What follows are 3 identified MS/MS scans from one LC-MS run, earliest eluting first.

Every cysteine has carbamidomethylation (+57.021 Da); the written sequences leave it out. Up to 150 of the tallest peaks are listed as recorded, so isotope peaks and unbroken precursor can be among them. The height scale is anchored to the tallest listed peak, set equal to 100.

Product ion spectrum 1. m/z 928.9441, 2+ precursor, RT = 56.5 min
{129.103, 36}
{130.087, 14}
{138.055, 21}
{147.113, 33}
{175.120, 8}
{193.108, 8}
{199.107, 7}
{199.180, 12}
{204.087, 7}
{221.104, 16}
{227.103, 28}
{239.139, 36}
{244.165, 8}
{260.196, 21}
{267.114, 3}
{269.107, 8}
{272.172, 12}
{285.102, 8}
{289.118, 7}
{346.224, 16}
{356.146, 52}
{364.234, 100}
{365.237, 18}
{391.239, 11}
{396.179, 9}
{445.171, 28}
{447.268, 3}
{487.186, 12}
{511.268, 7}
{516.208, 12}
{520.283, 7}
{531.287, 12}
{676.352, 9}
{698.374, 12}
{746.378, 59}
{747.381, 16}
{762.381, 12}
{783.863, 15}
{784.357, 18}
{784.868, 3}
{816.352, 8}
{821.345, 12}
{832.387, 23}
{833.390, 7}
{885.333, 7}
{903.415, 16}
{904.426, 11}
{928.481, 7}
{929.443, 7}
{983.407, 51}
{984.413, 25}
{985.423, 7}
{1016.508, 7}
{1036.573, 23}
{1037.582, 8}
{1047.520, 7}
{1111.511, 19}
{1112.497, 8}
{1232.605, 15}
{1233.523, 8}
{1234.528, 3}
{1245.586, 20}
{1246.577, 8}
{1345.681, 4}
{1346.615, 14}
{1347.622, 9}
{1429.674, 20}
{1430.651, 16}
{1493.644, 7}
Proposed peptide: LIHM(ox)LDNEEPEEMLK - 99%
Molecular formula: C79H129N19O28S2
Mass error: +2.2 ppm
Bonds covered: 8 of 14
Ion assignments: 129.103 is y1-H2O, 130.087 is y1-NH3, 147.113 is y1, 199.180 is a2, 260.196 is y2, 346.224 is b3-H2O, 356.146 is internal-EEP, 364.234 is b3, 365.237 is b3 iso1, 391.239 is y3, 487.186 is internal-PEEM, 511.268 is b4, 520.283 is y4, 746.378 is y6, 747.381 is y6 iso1, 1111.511 is b9, 1233.523 is y10, 1234.528 is y10 iso1, 1346.615 is y11, 1347.622 is y11 iso1, 1493.644 is y12

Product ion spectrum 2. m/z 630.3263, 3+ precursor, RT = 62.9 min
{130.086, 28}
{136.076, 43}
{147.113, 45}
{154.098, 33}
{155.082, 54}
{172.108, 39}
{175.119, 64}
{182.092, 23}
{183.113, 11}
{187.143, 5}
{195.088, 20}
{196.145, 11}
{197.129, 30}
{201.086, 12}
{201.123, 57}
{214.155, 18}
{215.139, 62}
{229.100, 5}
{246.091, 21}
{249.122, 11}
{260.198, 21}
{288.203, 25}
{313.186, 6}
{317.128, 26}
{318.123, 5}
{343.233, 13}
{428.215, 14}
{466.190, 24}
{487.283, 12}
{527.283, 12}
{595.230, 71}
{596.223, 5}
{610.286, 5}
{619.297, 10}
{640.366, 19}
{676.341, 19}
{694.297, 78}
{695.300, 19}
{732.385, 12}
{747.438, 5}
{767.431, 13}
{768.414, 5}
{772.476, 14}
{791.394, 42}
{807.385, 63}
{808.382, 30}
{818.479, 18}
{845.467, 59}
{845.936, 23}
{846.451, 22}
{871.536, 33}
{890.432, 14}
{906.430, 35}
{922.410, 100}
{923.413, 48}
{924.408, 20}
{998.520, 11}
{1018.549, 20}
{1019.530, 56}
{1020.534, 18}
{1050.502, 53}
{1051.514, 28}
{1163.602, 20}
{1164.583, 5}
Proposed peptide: QAPSKDVLKDLVEMCR - 99%
Molecular formula: C79H137N23O26S2
Mass error: +1.3 ppm
Bonds covered: 8 of 15
Ion assignments: 172.108 is a2, 175.119 is y1, 182.092 is b2-H2O, 313.186 is internal-PSK, 318.123 is y2-NH3, 428.215 is internal-PSKD, 466.190 is y3, 527.283 is internal-PSKDV, 595.230 is y4, 610.286 is b6-NH3, 640.366 is internal-PSKDVL, 694.297 is y5, 695.300 is y5 iso1, 807.385 is y6, 808.382 is y6 iso1, 922.410 is y7, 923.413 is y7 iso1, 924.408 is y7 iso2, 1050.502 is y8, 1051.514 is y8 iso1, 1163.602 is y9

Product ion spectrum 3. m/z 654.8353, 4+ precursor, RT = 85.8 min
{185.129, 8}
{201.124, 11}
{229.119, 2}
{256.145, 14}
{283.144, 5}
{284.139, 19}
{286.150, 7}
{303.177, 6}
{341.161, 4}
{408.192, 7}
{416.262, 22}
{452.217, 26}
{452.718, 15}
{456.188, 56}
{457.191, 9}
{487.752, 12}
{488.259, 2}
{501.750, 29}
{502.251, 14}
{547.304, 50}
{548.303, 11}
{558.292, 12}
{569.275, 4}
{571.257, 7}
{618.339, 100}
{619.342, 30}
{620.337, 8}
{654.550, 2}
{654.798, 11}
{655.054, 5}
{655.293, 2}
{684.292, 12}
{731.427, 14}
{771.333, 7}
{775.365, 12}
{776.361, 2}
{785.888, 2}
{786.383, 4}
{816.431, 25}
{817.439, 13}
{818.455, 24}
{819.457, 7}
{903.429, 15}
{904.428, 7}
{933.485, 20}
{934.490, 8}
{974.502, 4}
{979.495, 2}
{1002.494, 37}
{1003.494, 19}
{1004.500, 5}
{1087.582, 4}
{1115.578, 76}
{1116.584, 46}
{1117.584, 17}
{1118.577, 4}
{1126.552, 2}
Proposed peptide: LGLCHGHQVIPWGDLDSLAMLQR - 99%
Molecular formula: C115H182N34O32S2
Mass error: +0.8 ppm
Bonds covered: 12 of 22
From protein: Vacuolar protein sorting-associated protein 29 (VPS29, Q9STT2)
Location: 83-105
Ion assignments: 185.129 is internal-LA, 201.124 is internal-SL, 229.119 is internal-DL, 256.145 is internal-PW-CO, 284.139 is internal-PW, 286.150 is y2-NH3, 303.177 is y2, 341.161 is internal-PWG, 416.262 is y3, 452.217 is b8^2+, 452.718 is b8^2+ iso1, 456.188 is internal-PWGD, 457.191 is internal-PWGD iso1, 501.750 is b9^2+, 502.251 is b9^2+ iso1, 547.304 is y4, 548.303 is y4 iso1, 558.292 is b10^2+, 569.275 is internal-PWGDL, 618.339 is y5, 619.342 is y5 iso1, 731.427 is y6, 775.365 is b7, 785.888 is b14^2+, 818.455 is y7, 819.457 is y7 iso1, 903.429 is b8, 904.428 is b8 iso1, 933.485 is y8, 934.490 is y8 iso1, 974.502 is a9, 1002.494 is b9, 1003.494 is b9 iso1, 1004.500 is b9 iso2, 1087.582 is a10, 1115.578 is b10, 1116.584 is b10 iso1, 1117.584 is b10 iso2, 1118.577 is b10 iso3

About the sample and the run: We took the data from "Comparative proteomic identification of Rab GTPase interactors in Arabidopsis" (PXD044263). organism=Arabidopsis thaliana. The study sought candidate interactors of post-Golgi Rab GTPases in Arabidopsis roots. GFP-tagged RAB-A5c, RAB-A2a and RAB-G3f were pulled down with anti-GFP beads from crosslinked microsomes, with untagged wild-type Col-0 plants as control, about three replicates per line. Interactor lists were ranked by comparing the proteomes. Recorded for this sample: strain: Col-0; material: roots; treatment: naphthyl acetic acid; dose: 5 µM; time: 3 days after treatment (17 days growth); medium: 0.3x Murashige and Skoog, 1% sucrose, liquid; extract: anti-GFP co-immunoprecipitation of crosslinked microsomes. Proteins were proteolysed with trypsin. Instrument: Q Exactive.